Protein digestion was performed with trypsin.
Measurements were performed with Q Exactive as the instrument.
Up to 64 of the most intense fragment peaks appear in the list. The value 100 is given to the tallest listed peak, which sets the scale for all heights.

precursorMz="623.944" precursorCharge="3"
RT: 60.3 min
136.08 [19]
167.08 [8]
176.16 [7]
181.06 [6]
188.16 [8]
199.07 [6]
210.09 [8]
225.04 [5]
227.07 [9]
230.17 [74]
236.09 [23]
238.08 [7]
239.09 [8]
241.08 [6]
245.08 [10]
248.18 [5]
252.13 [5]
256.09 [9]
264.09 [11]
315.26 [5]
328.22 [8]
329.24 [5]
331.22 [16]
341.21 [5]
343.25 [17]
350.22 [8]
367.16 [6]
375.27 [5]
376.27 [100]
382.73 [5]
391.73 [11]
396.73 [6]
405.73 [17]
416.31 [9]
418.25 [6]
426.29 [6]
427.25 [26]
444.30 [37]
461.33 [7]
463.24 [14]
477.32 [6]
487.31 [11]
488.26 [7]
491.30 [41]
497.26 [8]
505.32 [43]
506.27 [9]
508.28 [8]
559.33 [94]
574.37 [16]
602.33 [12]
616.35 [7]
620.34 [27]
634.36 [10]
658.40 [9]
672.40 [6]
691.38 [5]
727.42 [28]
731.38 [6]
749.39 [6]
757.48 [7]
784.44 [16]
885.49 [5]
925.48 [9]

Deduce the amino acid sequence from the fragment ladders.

The neutral mass is 1868.810 Da for the 3+ precursor at m/z 623.944.

y series, C-terminal end first, starting from the mass of water plus a proton (19.018):
y1 376.27: +357.25 = K(+229.16)
y2 491.30: +115.03 = D
y3 620.34: +129.04 = E
y4 749.39: +129.05 = E
From the final y ion to the full peptide (MH+): 1120.43 = a gap that this step does not resolve

b series read N-terminus first; origin at a proton (1.007):
b1 331.22: +330.21 = T with the terminal +229.16
b2 444.30: +113.08 = L/I
b3 559.33: +115.03 = D
b4 658.40: +99.07 = V

Given the precursor mass, the b ion at 658.40 and the y ion at 749.39 break bonds that are 463.03 apart: a gap that this step does not resolve

Reading, N- to C-terminus: (+229.16)-TLDV[463.03]EEDK(+229.16) (unresolved stretches are given as masses). L stands for leucine or isoleucine, which have the same mass.

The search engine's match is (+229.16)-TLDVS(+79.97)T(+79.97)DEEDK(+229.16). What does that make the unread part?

S(+79.97)T(+79.97)D weighs 463.039, for the gap of 463.03.
The peptide's calculated mass is 1868.810 Da.

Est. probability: 99%
Peak identities: y1 376.27, b3 559.33, tag ion 230.17, y2 491.30, b2 444.30, b5-H3PO4 727.42, y3 620.34, b1 331.22, y3-H2O 602.33, int. DE 245.08, a2 416.31, b4 658.40, int. DE-H2O 227.07, y4-H2O 731.38, b2-H2O 426.29, y4 749.39